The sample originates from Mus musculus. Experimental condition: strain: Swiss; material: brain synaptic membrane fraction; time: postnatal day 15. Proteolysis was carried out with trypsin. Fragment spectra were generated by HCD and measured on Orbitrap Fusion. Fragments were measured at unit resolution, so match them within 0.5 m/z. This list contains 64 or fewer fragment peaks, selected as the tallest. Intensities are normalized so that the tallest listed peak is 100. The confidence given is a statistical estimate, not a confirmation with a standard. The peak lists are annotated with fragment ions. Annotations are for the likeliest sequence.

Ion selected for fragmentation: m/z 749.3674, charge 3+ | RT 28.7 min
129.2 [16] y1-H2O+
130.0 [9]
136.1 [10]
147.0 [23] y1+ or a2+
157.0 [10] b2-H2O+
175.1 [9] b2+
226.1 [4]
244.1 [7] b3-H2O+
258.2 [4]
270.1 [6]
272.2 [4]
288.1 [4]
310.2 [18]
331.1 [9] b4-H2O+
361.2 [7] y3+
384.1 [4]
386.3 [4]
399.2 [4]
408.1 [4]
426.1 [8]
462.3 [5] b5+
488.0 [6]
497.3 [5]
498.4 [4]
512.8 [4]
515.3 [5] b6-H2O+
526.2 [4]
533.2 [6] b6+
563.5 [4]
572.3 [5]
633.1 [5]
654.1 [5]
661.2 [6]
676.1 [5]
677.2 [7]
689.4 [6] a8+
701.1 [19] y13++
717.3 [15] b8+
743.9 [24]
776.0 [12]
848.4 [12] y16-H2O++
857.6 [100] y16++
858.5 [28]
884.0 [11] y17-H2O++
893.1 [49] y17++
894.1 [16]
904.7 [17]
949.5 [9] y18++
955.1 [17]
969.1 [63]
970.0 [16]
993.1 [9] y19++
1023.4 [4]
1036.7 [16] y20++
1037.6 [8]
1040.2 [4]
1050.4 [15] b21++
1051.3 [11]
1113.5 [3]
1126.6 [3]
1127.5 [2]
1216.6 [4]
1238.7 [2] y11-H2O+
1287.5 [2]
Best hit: SSSSLAPSEGSSDGERTLHTLK
Probability: 0.90
Modified residues: none
Formula: C91H152N28O38
Monoisotopic mass: 2245.0822 Da
Error: -0.8 ppm
Intensity explained: 49%
Bonds covered: 9 of 21
Source protein: Protein unc-13 homolog C (Unc13c, Q8K0T7)
Precursor neutral mass: 2245.080 Da
Order not shown by the fragments: P7-S8, G10-H19, T20-L21